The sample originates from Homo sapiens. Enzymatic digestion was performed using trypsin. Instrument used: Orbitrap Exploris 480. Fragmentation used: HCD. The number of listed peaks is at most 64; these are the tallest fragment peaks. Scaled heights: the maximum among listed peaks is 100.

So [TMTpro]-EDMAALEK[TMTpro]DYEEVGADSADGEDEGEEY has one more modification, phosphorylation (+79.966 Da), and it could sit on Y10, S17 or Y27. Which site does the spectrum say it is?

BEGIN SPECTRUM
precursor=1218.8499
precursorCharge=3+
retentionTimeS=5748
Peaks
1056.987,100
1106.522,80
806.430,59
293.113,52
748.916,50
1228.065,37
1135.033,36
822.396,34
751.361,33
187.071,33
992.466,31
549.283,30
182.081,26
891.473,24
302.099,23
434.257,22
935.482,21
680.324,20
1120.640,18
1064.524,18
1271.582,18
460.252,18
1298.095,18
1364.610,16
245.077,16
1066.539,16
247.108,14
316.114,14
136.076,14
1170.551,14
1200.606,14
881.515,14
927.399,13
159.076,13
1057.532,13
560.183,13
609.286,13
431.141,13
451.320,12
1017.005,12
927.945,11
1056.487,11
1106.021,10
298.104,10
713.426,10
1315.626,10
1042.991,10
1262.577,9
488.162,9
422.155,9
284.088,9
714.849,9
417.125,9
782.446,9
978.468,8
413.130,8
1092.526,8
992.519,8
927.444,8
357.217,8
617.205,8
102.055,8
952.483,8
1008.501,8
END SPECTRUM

It sits on Y10: [TMTpro]-EDMAALEK[TMTpro]DY[Phospho]EEVGADSADGEDEGEEY. Y10 accounts for b12 2+ at 1056.987, b13 2+ at 1106.522 and b16 2+ at 1228.065, which S17 cannot do. Y10 accounts for b12 2+ at 1056.987, b13 2+ at 1106.522 and b16 2+ at 1228.065, which Y27 cannot do.

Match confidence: 99%
Matched peaks:
102.055 E immonium
136.076 Y immonium
159.076 int(SA)
182.081 y1
187.071 int(AD)
245.077 int(ED)
284.088 int(DGE-H2O)
293.113 y2-H2O
298.104 int(EGE-H2O)
302.099 int(DGE)
316.114 int(EGE)
417.125 int(DGED)
422.155 y3-H2O
431.141 int(GEDE)
434.257 b1
549.283 b2
680.324 b3
748.916 b8 2+
751.361 b4
806.430 b9 2+
822.396 b5
927.945 b10 2+
935.482 b6
992.466 b11 2+
1056.987 b12 2+
1064.524 b7
1106.522 b13 2+
1135.033 b14 2+
1170.551 b15 2+
1228.065 b16 2+
1262.577 b17-H2O 2+
1271.582 b17 2+
1298.095 b18-H2O 2+
1364.610 b19 2+